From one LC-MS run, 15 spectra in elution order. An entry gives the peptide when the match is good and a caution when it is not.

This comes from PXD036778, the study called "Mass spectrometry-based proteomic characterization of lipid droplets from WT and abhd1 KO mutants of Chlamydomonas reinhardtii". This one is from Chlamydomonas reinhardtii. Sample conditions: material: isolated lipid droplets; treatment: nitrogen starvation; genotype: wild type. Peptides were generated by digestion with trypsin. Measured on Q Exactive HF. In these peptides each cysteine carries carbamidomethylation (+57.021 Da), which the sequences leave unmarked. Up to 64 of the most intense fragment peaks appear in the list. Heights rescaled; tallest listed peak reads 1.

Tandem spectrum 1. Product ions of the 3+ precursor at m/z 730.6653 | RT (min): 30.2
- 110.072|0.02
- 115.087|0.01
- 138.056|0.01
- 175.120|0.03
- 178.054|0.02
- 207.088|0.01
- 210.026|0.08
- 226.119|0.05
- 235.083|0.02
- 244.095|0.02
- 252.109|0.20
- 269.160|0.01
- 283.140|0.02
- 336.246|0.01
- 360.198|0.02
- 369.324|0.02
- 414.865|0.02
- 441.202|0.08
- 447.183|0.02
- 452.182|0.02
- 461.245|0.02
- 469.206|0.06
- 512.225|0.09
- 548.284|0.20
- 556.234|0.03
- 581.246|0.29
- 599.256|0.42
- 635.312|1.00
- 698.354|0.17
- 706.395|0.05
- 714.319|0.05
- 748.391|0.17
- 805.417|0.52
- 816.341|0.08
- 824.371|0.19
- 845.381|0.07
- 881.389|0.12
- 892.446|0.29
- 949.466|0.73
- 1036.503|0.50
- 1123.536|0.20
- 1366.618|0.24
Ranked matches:
#1 HNPYSPQGADSSGSGISSTNAR: 99%
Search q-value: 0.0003; Protein's organism: Chlamydomonas reinhardtii; Order taken from the database: H1-N2, P3-Y4, P6-Q7, A9-D10, N20-A21
Peak labels: Imm-H at 110.072; y1 at 175.120; internal PQ at 226.119; b2-NH3 at 235.083; internal GAD at 244.095; b2 at 252.109; internal PQG at 283.140; y3 at 360.198; b8++ at 441.202; y4 at 461.245; internal PQGAD at 469.206; b4 at 512.225; y5 at 548.284; internal PQGADS at 556.234; b5-H2O at 581.246; b5 at 599.256; y6 at 635.312; y7 at 748.391; y8 at 805.417; b7 at 824.371; b8 at 881.389; y9 at 892.446; y10 at 949.466; y11 at 1036.503; y12 at 1123.536; y15 at 1366.618

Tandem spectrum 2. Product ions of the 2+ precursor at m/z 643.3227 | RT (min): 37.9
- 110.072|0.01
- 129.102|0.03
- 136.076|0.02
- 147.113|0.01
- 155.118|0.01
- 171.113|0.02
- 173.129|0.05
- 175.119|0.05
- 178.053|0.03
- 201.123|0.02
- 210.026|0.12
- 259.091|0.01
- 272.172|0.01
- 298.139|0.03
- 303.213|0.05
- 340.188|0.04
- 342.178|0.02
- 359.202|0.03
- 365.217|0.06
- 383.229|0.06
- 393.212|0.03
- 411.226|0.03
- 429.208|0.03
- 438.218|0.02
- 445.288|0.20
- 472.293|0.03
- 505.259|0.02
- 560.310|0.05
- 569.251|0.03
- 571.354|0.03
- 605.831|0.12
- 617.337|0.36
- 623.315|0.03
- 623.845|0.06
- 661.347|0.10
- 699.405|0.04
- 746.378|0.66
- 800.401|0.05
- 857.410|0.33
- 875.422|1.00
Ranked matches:
#1 [Gln->pyro-Glu]-QVSIEEGDAKAR: 99%
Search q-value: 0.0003; Protein's organism: Chlamydomonas reinhardtii; Order taken from the database: Q1-S3, A9-A11
Peak labels: internal SI-CO at 173.129; y1 at 175.119; internal SI at 201.123; internal EE at 259.091; b3 at 298.139; a4 at 383.229; b4-H2O at 393.212; b4 at 411.226; y8-H2O++ at 429.208; y8++ at 438.218; y4 at 445.288; y5 at 560.310; y6 at 617.337; y7 at 746.378; y8-H2O at 857.410; y8 at 875.422

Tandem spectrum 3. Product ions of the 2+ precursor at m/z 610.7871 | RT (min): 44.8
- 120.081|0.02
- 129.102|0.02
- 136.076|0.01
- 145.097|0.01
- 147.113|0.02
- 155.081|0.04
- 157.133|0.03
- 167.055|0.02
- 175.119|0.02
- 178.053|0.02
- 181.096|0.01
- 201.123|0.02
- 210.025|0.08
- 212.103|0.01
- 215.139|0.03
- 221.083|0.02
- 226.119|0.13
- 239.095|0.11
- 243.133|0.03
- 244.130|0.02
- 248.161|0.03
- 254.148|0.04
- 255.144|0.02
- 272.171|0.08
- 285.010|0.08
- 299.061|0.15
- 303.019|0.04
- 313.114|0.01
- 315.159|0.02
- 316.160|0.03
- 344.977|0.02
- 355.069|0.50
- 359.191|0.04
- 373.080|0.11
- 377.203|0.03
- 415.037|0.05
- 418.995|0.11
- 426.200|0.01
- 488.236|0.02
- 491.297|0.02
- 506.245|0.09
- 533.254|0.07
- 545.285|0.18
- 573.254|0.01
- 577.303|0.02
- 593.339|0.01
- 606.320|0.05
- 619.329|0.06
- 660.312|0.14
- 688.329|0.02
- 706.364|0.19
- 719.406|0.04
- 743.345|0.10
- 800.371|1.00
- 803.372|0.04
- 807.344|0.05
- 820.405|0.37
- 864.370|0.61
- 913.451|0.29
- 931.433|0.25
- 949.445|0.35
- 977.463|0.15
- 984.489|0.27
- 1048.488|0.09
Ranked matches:
#1 ATAIGM[Oxidation]DCIPR: 90%
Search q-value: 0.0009; Protein's organism: Chlamydomonas reinhardtii; Order taken from the database: A1-T2, C8-I9
Peak labels: a2 at 145.097; b2-H2O at 155.081; y1 at 175.119; b3-H2O at 226.119; b3 at 244.130; y2-NH3 at 255.144; y2 at 272.171; y4 at 545.285; y5 at 660.312; y6-CH4SO at 743.345; y7-CH4SO at 800.371; y6 at 807.344; y7 at 864.370; y8-CH4SO at 913.451; y8 at 977.463; y9-CH4SO at 984.489; y9 at 1048.488

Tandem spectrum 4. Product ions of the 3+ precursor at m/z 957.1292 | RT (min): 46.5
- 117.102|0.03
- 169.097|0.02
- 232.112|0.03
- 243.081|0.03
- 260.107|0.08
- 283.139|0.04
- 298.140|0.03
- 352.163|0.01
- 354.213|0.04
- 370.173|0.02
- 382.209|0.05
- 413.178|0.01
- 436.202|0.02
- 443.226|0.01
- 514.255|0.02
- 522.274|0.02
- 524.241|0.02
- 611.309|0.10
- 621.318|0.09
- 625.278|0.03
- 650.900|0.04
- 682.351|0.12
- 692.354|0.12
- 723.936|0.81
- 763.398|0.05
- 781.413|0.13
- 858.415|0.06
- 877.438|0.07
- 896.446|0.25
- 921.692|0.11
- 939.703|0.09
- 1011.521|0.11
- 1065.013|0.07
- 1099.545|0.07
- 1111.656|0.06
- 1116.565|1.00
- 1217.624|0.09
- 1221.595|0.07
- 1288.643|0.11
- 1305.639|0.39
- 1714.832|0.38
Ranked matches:
#1 VCPAGGVTGAAVDGPGGGTATPAANAAGKDSKS: 90%
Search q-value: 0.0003; Protein's organism: Chlamydomonas reinhardtii; Order taken from the database: V1-C2, P3-A4, G5-D13, G14-T19, P22-A24, G28-K29, D30-S33
Peak labels: internal PA at 169.097; a2 at 232.112; b2 at 260.107; internal PAGG at 283.139; internal PGGGT at 370.173; internal PAGGV at 382.209; y4 at 436.202; y6 at 621.318; y7 at 692.354; y8 at 763.398; y9 at 877.438; y12-NH3 at 1099.545; y12 at 1116.565; y13 at 1217.624; y29++ at 1221.595; y14 at 1288.643; y31++ at 1305.639; y20 at 1714.832

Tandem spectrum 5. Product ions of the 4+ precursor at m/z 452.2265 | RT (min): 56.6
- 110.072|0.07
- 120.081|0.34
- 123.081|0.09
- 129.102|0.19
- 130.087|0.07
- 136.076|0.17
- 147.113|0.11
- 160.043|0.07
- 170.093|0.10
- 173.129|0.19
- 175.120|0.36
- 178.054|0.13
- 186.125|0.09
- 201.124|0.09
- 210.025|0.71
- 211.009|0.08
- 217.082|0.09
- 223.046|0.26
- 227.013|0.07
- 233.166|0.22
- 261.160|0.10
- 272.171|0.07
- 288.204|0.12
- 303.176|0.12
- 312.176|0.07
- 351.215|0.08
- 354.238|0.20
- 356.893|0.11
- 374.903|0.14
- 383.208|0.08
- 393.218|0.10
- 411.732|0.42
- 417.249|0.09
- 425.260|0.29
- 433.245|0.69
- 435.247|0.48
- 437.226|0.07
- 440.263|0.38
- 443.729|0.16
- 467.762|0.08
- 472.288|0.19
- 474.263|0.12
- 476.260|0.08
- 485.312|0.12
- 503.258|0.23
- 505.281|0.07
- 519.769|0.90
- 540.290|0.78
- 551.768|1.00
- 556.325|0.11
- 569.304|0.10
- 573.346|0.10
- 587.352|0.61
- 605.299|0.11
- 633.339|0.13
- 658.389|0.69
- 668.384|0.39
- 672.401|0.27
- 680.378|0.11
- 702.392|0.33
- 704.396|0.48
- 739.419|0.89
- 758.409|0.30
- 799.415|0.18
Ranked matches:
#1 FLQDTVSEM[Oxidation]AKDLHR: 99%
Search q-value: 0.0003; Protein's organism: Chlamydomonas reinhardtii; Order taken from the database: F1-L2, Q3-T5, S7-E8
Peak labels: Imm-H at 110.072; Imm-F at 120.081; y1 at 175.120; a2 at 233.166; b2 at 261.160; y2 at 312.176; y7-CH4SO++ at 411.732; y3 at 425.260; y7++ at 443.729; y9-CH4SO++ at 519.769; y4 at 540.290; y9++ at 551.768; b5 at 605.299; y5 at 668.384; y6 at 739.419

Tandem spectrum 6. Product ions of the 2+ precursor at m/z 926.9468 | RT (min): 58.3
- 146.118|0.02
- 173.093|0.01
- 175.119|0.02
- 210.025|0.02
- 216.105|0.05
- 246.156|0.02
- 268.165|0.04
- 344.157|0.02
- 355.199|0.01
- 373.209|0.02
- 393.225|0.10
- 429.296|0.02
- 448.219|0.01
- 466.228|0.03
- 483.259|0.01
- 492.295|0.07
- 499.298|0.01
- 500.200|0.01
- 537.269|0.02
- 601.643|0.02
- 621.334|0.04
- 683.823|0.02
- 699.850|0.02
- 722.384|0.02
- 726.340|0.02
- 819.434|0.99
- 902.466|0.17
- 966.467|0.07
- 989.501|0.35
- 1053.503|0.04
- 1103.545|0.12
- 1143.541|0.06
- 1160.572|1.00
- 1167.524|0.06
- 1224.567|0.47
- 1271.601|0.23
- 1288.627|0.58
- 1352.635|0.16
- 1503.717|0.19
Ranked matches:
#1 ATLSQQGNSM[Oxidation]PTEVFAR: 99%
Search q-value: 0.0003; Protein's organism: Chlamydomonas reinhardtii; Order taken from the database: A1-T2, L3-S4, G7-N8
Peak labels: b2 at 173.093; y1 at 175.119; y2 at 246.156; b3-H2O at 268.165; internal SQQ at 344.157; b4-H2O at 355.199; b4 at 373.209; y3 at 393.225; b5-H2O at 483.259; y4 at 492.295; y5 at 621.334; y6 at 722.384; y7 at 819.434; y8 at 966.467; y9-CH4SO at 989.501; y9 at 1053.503; y10-CH4SO at 1103.545; y11-CH4SO at 1160.572; y11 at 1224.567; y12-CH4SO at 1288.627; y12 at 1352.635; y14-CH4SO at 1503.717

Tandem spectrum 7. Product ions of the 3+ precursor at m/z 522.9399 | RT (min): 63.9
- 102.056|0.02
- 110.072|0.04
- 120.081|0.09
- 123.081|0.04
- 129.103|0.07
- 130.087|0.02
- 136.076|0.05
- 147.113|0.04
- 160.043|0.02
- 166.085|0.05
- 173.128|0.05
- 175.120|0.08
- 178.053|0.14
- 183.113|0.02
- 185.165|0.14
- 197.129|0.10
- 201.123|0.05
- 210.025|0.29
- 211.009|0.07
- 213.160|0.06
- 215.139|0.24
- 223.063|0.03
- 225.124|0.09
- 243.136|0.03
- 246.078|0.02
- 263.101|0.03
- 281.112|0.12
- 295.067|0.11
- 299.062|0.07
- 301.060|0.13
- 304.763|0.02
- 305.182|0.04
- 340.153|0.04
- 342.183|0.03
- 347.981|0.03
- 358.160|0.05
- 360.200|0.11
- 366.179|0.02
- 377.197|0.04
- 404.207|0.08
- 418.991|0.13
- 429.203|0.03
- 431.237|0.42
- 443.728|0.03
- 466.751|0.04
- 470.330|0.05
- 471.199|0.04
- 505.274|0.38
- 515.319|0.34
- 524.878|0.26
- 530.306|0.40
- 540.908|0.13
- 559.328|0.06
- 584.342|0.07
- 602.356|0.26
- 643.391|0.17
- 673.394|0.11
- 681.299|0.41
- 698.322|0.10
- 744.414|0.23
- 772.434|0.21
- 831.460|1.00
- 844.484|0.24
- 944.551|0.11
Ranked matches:
#1 QVGHFEPELVAGRGA: 90%
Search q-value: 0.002; Order taken from the database: Q1-E6, G12-A15
Peak labels: Imm-E at 102.056; Imm-H at 110.072; Imm-F at 120.081; y4 at 360.200; b4-H2O at 404.207; y5 at 431.237; internal GHFE at 471.199; y6 at 530.306; y7 at 643.391; b6-NH3 at 681.299; b6 at 698.322; y8 at 772.434
Probably co-isolated: VLSAASPLTGK, 2+, precursor 522.31. Ions: y1 at 147.113; b2 at 213.160; y3 at 305.182; y5 at 515.319; y6 at 602.356; y7 at 673.394; y9 at 831.460

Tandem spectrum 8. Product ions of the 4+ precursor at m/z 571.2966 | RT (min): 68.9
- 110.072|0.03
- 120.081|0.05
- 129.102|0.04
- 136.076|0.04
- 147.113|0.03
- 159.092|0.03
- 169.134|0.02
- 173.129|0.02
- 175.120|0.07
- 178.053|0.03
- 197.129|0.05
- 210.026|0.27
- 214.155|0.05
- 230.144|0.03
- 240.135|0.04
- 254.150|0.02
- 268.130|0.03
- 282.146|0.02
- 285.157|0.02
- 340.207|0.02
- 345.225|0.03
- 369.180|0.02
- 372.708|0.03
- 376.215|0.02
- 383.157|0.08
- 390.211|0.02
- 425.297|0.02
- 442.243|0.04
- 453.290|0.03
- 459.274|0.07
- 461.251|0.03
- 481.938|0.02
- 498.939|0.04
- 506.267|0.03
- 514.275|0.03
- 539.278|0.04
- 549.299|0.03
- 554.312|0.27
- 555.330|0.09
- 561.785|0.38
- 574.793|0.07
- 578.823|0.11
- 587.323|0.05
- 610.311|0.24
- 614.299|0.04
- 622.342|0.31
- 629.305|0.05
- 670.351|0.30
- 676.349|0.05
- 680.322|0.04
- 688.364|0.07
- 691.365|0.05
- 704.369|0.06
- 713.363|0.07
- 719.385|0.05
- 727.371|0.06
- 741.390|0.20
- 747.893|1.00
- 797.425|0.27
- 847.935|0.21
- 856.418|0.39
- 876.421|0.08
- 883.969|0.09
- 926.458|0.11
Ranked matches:
#1 QLGAM[Oxidation]ATVGGHSAVLELGDAGRR: 90%
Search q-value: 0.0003; Protein's organism: Chlamydomonas reinhardtii; Order taken from the database: Q1-A6, G10-H11, A13-E16, L17-D19, A20-R22
Peak labels: Imm-H at 110.072; y1 at 175.120; a2 at 214.155; y4++ at 230.144; b3-NH3 at 282.146; y7++ at 372.708; y4-NH3 at 442.243; y4 at 459.274; y15+++ at 498.939; y11++ at 578.823; y6-NH3 at 614.299; y12++ at 622.342; y14++ at 719.385; y7-NH3 at 727.371; y15++ at 747.893; y16++ at 797.425; y17++ at 847.935; y8-NH3 at 856.418

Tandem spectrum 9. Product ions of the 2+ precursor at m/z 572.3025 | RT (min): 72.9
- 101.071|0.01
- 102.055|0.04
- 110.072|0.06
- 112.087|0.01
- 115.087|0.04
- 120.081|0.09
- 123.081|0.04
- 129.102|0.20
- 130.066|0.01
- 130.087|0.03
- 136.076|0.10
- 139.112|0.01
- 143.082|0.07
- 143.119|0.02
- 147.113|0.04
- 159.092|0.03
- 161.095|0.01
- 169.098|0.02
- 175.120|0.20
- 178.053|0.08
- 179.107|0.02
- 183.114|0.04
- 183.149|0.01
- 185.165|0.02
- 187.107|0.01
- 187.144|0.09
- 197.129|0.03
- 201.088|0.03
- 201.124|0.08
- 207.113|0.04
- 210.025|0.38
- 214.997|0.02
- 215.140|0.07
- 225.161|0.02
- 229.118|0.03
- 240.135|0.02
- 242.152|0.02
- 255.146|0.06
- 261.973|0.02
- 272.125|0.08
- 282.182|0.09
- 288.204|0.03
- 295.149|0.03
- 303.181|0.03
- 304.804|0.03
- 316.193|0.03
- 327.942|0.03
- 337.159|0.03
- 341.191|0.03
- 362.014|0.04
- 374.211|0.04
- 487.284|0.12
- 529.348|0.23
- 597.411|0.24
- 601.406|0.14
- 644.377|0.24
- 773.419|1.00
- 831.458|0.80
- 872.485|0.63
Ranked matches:
#1 AAEVEDLLQR: 99%
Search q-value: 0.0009; Protein's organism: Chlamydomonas reinhardtii; Order taken from the database: none
Peak labels: Imm-Q at 101.071; Imm-E at 102.055; Imm-R-NH3 at 112.087; a2 at 115.087; b2 at 143.082; y1 at 175.120; internal AE at 201.088; internal EV-CO at 201.124; internal EV at 229.118; internal LQ at 242.152; b3 at 272.125; y2 at 303.181; y4 at 529.348; y5 at 644.377; y6 at 773.419; y7 at 872.485

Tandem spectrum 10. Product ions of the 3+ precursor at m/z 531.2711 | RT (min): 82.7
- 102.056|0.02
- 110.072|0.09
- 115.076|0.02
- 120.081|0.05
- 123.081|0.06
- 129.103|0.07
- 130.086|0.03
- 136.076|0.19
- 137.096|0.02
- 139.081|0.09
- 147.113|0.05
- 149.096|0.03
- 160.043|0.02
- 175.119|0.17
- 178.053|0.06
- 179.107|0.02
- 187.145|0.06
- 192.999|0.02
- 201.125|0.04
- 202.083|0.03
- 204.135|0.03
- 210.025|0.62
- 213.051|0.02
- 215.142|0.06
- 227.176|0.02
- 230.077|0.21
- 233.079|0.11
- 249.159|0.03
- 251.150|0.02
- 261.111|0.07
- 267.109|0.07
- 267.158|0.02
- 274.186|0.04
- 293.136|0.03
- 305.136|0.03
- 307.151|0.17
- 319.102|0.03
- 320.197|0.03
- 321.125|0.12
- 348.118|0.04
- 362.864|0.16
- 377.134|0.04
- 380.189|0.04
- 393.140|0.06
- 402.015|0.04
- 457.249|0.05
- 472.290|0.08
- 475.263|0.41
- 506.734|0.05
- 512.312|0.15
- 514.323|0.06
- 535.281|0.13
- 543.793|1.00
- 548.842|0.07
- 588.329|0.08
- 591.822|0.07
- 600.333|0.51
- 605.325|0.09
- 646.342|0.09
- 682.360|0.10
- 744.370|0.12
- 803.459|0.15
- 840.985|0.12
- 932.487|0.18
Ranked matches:
#1 DNYLHEFTQLRR: 90%
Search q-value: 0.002; Protein's organism: Chlamydomonas reinhardtii; Order taken from the database: D1-N2, E6-R11
Peak labels: Imm-E at 102.056; Imm-H at 110.072; Imm-F at 120.081; Imm-Y at 136.076; y1 at 175.119; a2 at 202.083; b2-NH3 at 213.051; b2 at 230.077; internal LH at 251.150; internal HE at 267.109; internal LHE at 380.189; b3 at 393.140; y7++ at 475.263; y8-NH3++ at 535.281; y8++ at 543.793; y9-NH3++ at 591.822; y9++ at 600.333; y6-NH3 at 803.459; y7-NH3 at 932.487

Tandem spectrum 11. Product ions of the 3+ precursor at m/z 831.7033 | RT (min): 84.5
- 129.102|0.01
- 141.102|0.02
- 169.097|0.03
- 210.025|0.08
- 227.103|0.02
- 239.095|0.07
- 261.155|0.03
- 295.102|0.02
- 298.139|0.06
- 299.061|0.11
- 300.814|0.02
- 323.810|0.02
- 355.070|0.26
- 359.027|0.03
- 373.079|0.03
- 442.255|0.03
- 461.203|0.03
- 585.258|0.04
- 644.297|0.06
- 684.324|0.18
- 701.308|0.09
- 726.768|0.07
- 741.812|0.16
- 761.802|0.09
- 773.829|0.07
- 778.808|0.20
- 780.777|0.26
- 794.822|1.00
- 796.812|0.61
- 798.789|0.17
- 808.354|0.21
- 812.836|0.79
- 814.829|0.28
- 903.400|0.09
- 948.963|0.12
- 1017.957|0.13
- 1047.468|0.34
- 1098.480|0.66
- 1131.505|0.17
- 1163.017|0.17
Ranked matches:
#1 APEYYDEIQSHIAM[Oxidation]QGGPGGDGGK: 90%
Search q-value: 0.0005; Protein's organism: Chlamydomonas reinhardtii; Order taken from the database: A1-P2, Y5-G16, G17-D21, G22-K24
Peak labels: y1-H2O at 129.102; a2 at 141.102; b2 at 169.097; y3 at 261.155; b3 at 298.139; b4 at 461.203; y8 at 644.297; y21++ at 1098.480; y22++ at 1163.017

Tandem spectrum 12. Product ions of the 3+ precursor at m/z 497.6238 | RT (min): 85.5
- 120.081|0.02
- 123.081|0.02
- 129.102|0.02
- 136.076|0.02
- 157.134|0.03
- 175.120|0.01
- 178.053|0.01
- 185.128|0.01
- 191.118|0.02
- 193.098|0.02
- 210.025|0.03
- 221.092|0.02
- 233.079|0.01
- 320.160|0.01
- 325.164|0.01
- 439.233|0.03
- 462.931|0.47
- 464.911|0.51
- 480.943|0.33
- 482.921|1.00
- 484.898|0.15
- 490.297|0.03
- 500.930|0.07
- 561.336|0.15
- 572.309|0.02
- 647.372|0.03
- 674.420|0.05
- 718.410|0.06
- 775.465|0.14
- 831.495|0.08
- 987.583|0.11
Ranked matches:
#1 ALGYVGVLASGKDLK: 90%
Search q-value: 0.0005; Protein's organism: Chlamydomonas reinhardtii; Order taken from the database: A1-L2, G3-V5, G6-V7, S10-K15
Peak labels: y1-H2O at 129.102; Imm-Y at 136.076; a2 at 157.134; b2 at 185.128; y6 at 647.372; y7 at 718.410; y8 at 831.495; y10 at 987.583

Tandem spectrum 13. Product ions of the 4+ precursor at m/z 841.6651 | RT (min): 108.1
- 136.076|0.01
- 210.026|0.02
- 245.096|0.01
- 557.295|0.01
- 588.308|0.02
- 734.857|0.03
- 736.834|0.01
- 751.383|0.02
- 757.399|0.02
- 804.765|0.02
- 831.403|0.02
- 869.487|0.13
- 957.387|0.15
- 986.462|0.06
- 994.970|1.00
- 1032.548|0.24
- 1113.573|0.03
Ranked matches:
#1 YGVTVHVLPM[Oxidation]YVPSQEERDDPALYAENVR: 60%
#2 anything else: 40%
Peak labels: Imm-Y at 136.076; internal PM[Oxidation] at 245.096; b10++ at 557.295; y5 at 588.308; y6 at 751.383; b8 at 869.487; y17-NH3++ at 986.462; y17++ at 994.970; y9 at 1032.548; b10 at 1113.573

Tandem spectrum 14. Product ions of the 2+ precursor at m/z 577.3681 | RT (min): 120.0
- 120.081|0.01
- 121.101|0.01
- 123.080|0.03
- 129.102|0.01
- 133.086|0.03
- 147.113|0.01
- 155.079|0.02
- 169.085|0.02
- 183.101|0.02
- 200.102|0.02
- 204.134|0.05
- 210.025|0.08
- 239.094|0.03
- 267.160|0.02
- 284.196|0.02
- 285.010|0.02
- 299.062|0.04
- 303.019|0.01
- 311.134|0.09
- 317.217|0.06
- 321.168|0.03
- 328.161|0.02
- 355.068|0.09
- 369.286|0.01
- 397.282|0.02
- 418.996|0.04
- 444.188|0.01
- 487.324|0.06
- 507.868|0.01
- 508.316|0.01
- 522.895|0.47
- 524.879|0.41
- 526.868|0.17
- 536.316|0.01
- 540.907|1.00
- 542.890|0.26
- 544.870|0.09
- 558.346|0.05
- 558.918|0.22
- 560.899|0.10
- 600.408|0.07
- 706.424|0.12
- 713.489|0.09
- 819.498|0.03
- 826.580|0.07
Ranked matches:
#1 QAQLLLGIIGK: 99%
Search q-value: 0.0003; Protein's organism: Chlamydomonas reinhardtii; Order taken from the database: Q1-A2, G7-I8
Peak labels: y1-H2O at 129.102; y1 at 147.113; b2 at 200.102; y2 at 204.134; b3-NH3 at 311.134; y3 at 317.217; b3 at 328.161; y5 at 487.324; b5-H2O at 536.316; y6 at 600.408; b7-H2O at 706.424; y7 at 713.489; b8-H2O at 819.498; y8 at 826.580

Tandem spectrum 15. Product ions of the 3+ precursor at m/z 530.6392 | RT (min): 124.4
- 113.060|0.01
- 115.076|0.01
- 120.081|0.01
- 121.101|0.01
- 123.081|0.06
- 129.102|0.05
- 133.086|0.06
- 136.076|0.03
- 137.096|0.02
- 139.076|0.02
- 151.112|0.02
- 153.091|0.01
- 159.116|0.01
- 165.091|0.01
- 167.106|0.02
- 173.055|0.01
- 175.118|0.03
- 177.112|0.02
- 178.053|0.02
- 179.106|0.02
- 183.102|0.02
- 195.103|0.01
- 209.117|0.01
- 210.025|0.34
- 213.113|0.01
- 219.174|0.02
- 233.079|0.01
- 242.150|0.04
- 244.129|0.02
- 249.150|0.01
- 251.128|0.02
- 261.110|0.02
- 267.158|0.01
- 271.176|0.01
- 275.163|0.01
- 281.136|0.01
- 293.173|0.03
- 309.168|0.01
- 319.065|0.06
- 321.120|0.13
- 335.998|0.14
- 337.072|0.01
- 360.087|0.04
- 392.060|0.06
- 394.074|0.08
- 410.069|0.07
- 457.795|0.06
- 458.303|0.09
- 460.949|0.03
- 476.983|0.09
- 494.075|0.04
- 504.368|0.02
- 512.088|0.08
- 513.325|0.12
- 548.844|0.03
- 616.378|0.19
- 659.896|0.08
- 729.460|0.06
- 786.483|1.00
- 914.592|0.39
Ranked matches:
#1 DGVGALYKGLSAGLLR: 99%
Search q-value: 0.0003; Protein's organism: Chlamydomonas reinhardtii; Order taken from the database: D1-G2, G4-Y7, S11-A12, G13-L15
Peak labels: Imm-Y at 136.076; b2 at 173.055; y1 at 175.118; internal GAL at 242.150; a3 at 244.129; y2-NH3 at 271.176; y9++ at 457.795; y4 at 458.303; y6 at 616.378; y13++ at 659.896; y7 at 729.460; y8 at 786.483; y9 at 914.592